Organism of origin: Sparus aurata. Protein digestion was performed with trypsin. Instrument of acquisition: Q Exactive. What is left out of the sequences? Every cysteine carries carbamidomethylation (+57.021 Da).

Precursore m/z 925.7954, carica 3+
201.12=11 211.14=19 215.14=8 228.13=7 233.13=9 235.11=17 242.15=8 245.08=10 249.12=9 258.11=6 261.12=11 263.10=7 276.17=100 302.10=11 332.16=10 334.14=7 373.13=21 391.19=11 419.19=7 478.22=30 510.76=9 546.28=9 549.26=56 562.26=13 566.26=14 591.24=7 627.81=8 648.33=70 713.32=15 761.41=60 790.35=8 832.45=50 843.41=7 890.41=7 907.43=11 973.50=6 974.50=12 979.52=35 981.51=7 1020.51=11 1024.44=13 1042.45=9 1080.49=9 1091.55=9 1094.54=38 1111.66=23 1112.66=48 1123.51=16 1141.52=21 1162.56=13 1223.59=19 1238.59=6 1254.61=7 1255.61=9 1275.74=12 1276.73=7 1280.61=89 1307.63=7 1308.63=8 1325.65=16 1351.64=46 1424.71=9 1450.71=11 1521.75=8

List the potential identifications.
FSPYAFNGGTVLAVAGEDFAIVASDTR
Estimated confidence: 99%

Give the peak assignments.
y2+ 276.17, y3+ 391.19, y4+ 478.22, y5+ 549.26, y6+ 648.33, y7+ 761.41, y8+ 832.45, y9+ 979.52, y10+ 1094.54, y11+ 1223.59, y12+ 1280.61, y13+ 1351.64, y14+ 1450.71, y15+ 1521.75, b2+ 235.11, b3+ 332.16, b5+ 566.26, b6+ 713.32, b10+ 1042.45, b11+ 1141.52, b12+ 1254.61, b13+ 1325.65, b14+ 1424.71, b10-H2O+ 1024.44, b11-H2O+ 1123.51, b13-H2O+ 1307.63, b13-NH3+ 1308.63, TV internal 201.12, VAG internal 228.13, PY-CO internal 233.13, AVA internal 242.15, ED internal 245.08, AGE internal 258.11, PY internal 261.12, DF internal 263.10, GED internal 302.10, DFA internal 334.14, AGED internal 373.13, SPYA internal 419.19, b12+ isotope 1255.61

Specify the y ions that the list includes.
y2, y3, y4, y5, y6, y7, y8, y9, y10, y11, y12, y13, y14 and y15.